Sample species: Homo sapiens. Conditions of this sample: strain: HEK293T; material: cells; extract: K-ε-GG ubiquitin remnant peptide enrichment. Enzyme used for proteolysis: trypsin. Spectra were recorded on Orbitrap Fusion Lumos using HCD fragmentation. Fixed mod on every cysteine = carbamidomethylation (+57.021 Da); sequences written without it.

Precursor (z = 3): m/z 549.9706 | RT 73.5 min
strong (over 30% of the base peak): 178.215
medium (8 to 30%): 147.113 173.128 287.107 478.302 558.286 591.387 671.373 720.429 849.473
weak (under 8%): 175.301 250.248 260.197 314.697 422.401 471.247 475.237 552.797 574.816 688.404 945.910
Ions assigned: 147.11 = y1 | 260.20 = y2 | 478.30 = y4 | 591.39 = y5 | 720.43 = y6 | 849.47 = y7 | 558.29 = b4 | 671.37 = b5
Call: K[+114.0429]VESLQEEIAFLK
Probability correct: 99%
Next best: none close
Modified residues: a diglycine remnant of ubiquitin on K1 | Chemical formula: C74H122N18O24 | Error: +1.2 ppm | Bond coverage: 8 of 12 | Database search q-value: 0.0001 | Taxon: Homo sapiens